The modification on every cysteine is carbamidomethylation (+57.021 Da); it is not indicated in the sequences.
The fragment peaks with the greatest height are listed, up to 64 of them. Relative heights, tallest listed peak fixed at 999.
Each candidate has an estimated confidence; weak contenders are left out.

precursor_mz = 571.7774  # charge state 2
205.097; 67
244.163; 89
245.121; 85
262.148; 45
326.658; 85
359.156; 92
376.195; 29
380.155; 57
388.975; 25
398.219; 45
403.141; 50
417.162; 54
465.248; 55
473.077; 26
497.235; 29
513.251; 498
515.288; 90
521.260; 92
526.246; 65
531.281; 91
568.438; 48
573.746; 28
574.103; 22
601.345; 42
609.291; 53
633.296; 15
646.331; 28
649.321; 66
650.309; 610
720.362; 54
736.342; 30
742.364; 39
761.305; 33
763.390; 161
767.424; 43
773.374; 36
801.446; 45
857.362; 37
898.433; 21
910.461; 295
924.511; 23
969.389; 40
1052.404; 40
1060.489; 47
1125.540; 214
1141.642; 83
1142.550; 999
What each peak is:
- y2, 262.148
- y3, 376.195
- y4, 513.251
- y5, 650.309
- y6, 763.390
- y7, 910.461
- y8^2, 521.260
- y2-NH3, 245.121
- y5-NH3, 633.296
- a2, 205.097
- parent, 1142.550
- int. FLH, 398.219
Best hit: TMFLHHNSR
Confidence: very high, 99%
Competing matches: none in contention
Mass error: -4.2 ppm | Intensity explained: 61% | Cleavages seen: 7 of 8 | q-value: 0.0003

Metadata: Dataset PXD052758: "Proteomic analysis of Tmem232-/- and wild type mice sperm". The sample derives from Mus musculus. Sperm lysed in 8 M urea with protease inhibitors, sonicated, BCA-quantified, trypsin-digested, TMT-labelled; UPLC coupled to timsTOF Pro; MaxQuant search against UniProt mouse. Conditions of this sample: material: sperm from caudal epididymis; time: 8 weeks old; multiplexed genotypes: Tmem232 knockout and wild type. The protein sample was treated with trypsin for digestion. The peptides were measured on timsTOF Pro. Where isotope peaks gave a fragment's charge, it was converted to its singly charged m/z.